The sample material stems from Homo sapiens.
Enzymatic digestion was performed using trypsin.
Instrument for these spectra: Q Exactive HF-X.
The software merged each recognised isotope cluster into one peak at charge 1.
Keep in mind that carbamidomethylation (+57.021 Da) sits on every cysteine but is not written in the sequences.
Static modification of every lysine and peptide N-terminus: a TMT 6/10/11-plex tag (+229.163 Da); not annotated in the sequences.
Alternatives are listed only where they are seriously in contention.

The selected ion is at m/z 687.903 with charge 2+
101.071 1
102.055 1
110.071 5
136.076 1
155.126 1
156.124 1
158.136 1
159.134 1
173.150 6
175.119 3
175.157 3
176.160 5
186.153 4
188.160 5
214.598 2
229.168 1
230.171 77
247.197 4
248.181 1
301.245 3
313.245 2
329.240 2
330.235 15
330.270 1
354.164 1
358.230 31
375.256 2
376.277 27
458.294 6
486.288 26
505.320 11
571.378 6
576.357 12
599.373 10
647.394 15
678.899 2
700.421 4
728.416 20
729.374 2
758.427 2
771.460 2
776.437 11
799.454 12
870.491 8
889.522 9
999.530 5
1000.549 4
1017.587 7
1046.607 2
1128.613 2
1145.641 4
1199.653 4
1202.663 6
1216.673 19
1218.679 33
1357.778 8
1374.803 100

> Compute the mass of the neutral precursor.
The m/z less the proton mass (1.00728), all multiplied by 2, is 1373.791 Da.

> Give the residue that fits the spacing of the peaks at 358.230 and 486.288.
The step is 128.058; glutamine (Q) has residue mass 128.059 and matches it.

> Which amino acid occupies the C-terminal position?
K = lysine.

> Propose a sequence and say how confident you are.
QQLEAAEK, probability 99%

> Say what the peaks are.
101.071 is imm(Q), 102.055 is imm(E), 230.171 is intact tag, 330.235 is a(1), 358.230 is b(1), 376.277 is y(1), 458.294 is a(2), 486.288 is b(2), 505.320 is y(2), 571.378 is a(3), 576.357 is y(3), 599.373 is b(3), 647.394 is y(4), 678.899 is precursor-H2O²⁺, 700.421 is a(4), 728.416 is b(4), 758.427 is y(5)-H2O, 771.460 is a(5), 776.437 is y(5), 799.454 is b(5), 870.491 is b(6), 889.522 is y(6), 999.530 is b(7), 1000.549 is y(7)-NH3, 1017.587 is y(7), 1374.803 is precursor

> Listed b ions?
b1, b2, b3, b4, b5, b6 and b7.

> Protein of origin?
CAP-Gly domain-containing linker protein 1 (CLIP1, P30622), residues 795 to 802.

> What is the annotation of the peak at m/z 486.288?
Peak at m/z 486.288, assigned b(2): the first 2 residues (QQ), charge 1+.

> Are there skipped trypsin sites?
No missed sites.